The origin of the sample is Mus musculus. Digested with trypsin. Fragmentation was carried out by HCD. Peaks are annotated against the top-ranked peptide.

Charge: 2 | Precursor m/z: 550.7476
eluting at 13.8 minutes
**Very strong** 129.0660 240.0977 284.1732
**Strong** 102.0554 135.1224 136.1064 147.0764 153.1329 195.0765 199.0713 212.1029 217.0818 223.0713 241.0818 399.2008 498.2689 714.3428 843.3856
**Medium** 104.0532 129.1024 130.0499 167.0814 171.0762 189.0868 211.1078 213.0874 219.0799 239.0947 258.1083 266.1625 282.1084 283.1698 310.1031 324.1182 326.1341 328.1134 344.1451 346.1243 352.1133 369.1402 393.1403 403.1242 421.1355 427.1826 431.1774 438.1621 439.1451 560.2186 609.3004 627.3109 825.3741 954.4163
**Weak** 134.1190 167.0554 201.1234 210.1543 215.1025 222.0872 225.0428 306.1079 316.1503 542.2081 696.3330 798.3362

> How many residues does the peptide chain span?
Number of residues: 9.

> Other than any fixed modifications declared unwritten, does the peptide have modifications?
Yes, the peptide bears a heavy SILAC label on K9.

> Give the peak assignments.
y1: 153.13
y2: 284.17
y3: 399.20
y4: 498.27
y5: 627.31
y6: 714.34
y7: 843.39
b2: 258.11
y1-H2O: 135.12
y1-NH3: 136.11
y2-H2O: 266.16
y5-H2O: 609.30
y6-H2O: 696.33
y7-H2O: 825.37
y8-NH3: 954.42
b2-H2O: 240.10
b2-NH3: 241.08
b3-H2O: 369.14
a1: 102.06
ES-CO internal: 189.09
ES-H2O internal: 199.07
VD internal: 215.10
ES internal: 217.08
SEV internal: 316.15
EVD-H2O internal: 326.13
ESE-H2O internal: 328.11
EVD internal: 344.15
ESE internal: 346.12
SEVD internal: 431.18
imm. M: 104.05

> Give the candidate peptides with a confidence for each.
EQESEVDMK[Label:13C(6)]
Confidence: 0.99

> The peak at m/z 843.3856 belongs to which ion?
For m/z 843.3856, the assignment is y7: the last 7 residues (ESEVDMK), charge 1+.

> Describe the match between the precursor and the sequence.
Calculation gives m/z 550.7472, hence an error of +0.7 ppm.

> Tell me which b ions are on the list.
b2.

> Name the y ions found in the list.
y1, y2, y3, y4, y5, y6 and y7.